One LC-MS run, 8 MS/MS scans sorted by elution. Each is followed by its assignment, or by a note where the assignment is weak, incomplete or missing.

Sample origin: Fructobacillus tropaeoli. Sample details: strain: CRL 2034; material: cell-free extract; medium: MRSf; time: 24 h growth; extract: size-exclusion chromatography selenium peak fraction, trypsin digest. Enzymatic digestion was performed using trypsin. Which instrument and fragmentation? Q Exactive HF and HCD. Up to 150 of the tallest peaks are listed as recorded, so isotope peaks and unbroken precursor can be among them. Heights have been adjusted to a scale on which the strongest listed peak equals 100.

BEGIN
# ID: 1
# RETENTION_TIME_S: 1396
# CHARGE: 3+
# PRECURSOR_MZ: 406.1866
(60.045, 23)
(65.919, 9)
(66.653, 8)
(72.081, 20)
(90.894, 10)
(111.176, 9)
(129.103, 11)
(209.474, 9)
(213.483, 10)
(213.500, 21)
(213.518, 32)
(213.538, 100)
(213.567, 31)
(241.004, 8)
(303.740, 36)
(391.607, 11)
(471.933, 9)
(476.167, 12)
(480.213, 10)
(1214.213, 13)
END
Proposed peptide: unassigned

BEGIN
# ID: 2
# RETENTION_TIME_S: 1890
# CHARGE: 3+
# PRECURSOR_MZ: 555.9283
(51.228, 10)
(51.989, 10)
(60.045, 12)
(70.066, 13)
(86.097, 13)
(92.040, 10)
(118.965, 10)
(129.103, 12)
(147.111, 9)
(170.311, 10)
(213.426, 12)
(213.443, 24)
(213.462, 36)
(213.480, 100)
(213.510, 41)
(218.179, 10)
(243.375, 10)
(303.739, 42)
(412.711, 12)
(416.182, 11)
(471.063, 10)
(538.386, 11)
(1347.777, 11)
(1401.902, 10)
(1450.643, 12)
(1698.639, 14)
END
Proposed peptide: unidentified

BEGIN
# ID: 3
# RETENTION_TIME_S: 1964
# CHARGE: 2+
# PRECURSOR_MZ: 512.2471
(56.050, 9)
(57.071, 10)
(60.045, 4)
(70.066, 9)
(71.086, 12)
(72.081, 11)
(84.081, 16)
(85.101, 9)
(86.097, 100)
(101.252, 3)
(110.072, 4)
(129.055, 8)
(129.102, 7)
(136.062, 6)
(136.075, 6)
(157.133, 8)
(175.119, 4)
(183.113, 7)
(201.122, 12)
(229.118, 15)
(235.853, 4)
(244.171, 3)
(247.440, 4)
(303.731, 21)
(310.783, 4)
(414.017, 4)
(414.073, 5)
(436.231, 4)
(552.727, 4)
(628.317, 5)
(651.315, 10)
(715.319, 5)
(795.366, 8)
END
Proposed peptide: LDGSSQNFR
Match probability: 0.60
Next best: nothing close
Peak identities: 175.119 y1, 436.231 y3, 651.315 y5, 795.366 y7, 229.118 b2, 201.122 a2, 60.045 imm(S), 86.097 imm(L/I)

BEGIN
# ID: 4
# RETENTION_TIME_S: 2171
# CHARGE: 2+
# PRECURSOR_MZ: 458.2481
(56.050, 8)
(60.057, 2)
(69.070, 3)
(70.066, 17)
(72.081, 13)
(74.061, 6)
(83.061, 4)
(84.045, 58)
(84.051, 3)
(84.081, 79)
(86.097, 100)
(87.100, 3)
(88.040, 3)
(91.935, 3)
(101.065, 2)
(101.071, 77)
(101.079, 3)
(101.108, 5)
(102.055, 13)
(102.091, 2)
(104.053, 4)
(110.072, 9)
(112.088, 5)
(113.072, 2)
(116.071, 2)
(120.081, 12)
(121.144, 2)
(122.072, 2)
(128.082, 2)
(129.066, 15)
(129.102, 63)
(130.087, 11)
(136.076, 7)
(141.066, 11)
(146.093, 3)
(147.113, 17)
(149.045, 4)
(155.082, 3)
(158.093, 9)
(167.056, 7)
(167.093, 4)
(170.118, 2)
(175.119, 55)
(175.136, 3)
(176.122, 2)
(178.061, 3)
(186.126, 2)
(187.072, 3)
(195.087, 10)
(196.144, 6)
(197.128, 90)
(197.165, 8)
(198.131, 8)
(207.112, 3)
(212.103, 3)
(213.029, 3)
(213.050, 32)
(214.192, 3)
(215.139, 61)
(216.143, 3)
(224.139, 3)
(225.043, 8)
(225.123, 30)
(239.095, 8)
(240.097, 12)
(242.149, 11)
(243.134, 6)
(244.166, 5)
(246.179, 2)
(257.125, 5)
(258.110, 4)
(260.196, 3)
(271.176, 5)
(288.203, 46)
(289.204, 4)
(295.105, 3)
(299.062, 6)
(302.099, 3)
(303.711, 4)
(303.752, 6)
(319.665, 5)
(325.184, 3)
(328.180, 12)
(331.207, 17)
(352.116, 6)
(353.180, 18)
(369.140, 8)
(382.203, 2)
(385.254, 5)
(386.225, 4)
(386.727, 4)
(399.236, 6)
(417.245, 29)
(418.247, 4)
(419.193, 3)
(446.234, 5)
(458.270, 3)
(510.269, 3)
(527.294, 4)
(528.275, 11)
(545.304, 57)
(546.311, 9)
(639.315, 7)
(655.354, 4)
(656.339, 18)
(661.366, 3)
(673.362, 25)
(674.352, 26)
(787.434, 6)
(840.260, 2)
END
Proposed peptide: ELQQELR
Match probability: 0.90
Next best: nothing close
Mods: none | Error: -0.5 ppm
Peak identities: 175.119 y1, 288.203 y2, 417.245 y3, 545.304 y4, 673.362 y5, 243.134 b2, 158.093 y1-NH3, 271.176 y2-NH3, 399.236 y3-H2O, 527.294 y4-H2O, 528.275 y4-NH3, 655.354 y5-H2O, 656.339 y5-NH3, 328.180 y5-H2O++, 225.123 b2-H2O, 353.180 b3-H2O, 102.055 a1, 215.139 a2, 84.045 imm(E-H2O), 86.097 imm(L/I), 101.071 imm(Q), 112.088 imm(R-NH3), 87.100 imm(L/I) 13C, 176.122 y1 13C, 216.143 a2 13C, 289.204 y2 13C, 418.247 y3 13C, 546.311 y4 13C

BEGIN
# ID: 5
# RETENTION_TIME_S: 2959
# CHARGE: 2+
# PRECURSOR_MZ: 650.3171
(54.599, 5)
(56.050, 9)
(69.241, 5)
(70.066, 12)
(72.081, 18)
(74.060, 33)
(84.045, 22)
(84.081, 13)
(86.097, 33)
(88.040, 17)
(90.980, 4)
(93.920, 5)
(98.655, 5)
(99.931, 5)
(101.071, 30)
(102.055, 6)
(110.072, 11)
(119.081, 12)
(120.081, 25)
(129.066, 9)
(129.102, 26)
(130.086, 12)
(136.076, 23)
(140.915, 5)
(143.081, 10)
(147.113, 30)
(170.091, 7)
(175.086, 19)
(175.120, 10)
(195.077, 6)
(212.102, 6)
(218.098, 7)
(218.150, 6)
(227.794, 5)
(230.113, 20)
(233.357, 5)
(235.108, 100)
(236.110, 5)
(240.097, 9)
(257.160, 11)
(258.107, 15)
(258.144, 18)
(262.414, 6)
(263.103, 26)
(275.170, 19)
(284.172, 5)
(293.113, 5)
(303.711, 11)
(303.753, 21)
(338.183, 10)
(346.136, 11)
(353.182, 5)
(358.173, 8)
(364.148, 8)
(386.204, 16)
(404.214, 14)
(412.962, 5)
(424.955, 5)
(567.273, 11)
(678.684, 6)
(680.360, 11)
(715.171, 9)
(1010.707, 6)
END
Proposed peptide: DFTQQLYEQK
Match probability: 0.95
Next best: nothing close
Mods: none | Error: +4.1 ppm
Peak identities: 147.113 y1, 275.170 y2, 404.214 y3, 567.273 y4, 680.360 y5, 263.103 b2, 364.148 b3, 129.102 y1-H2O, 130.086 y1-NH3, 257.160 y2-H2O, 258.144 y2-NH3, 386.204 y3-H2O, 346.136 b3-H2O, 88.040 a1, 235.108 a2, 212.102 int(TQ-H2O), 230.113 int(TQ), 240.097 int(EQ-H2O), 258.107 int(EQ), 293.113 int(YE), 358.173 int(TQQ), 74.060 imm(T), 84.045 imm(E-H2O), 84.081 imm(K-NH3), 86.097 imm(L/I), 101.071 imm(Q), 102.055 imm(E), 120.081 imm(F), 136.076 imm(Y), 236.110 a2 13C

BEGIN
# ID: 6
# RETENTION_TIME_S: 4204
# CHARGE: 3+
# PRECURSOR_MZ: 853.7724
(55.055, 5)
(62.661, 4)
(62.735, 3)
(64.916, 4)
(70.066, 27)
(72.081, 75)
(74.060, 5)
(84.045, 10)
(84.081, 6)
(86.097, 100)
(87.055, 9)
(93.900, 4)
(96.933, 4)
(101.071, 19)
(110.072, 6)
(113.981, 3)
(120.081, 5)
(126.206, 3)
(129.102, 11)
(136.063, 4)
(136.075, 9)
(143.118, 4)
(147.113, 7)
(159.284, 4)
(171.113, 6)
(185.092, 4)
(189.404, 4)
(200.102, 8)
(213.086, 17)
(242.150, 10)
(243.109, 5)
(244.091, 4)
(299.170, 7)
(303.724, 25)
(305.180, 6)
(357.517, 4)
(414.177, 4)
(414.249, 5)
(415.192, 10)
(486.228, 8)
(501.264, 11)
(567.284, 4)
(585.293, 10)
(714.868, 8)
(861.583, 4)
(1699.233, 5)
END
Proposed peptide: ATNQAVTSALQAVLPDMTAEEIASK
Match probability: 0.25
Next best: nothing close
Peak identities: 147.113 y1, 74.060 y1++, 305.180 y3, 415.192 b4, 486.228 b5, 585.293 b6, 129.102 y1-H2O, 567.284 b6-H2O, 143.118 int(AV-CO), 171.113 int(AV), 185.092 int(PD-CO), 200.102 int(QA), 213.086 int(PD), 242.150 int(LQ), 243.109 int(NQ), 299.170 int(QAV), 70.066 imm(P), 72.081 imm(V), 84.045 imm(E-H2O), 84.081 imm(K-NH3), 86.097 imm(L/I), 87.055 imm(N), 101.071 imm(Q)

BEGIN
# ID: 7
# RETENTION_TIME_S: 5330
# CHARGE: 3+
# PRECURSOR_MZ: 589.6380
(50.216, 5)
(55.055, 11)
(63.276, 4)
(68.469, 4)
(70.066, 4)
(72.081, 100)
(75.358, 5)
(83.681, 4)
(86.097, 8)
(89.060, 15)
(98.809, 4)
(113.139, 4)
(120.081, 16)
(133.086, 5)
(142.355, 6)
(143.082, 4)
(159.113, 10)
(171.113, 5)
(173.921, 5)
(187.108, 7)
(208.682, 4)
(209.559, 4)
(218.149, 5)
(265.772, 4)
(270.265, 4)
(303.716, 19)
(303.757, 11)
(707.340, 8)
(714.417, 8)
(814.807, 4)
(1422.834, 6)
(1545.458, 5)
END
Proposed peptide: unknown

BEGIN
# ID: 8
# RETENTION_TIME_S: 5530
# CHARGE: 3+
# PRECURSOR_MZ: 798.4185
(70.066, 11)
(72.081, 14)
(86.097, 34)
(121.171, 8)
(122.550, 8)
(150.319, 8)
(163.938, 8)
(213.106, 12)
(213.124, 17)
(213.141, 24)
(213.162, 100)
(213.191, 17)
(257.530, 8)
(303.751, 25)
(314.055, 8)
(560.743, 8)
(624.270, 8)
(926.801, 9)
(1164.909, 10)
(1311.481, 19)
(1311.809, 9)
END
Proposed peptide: no peptide assigned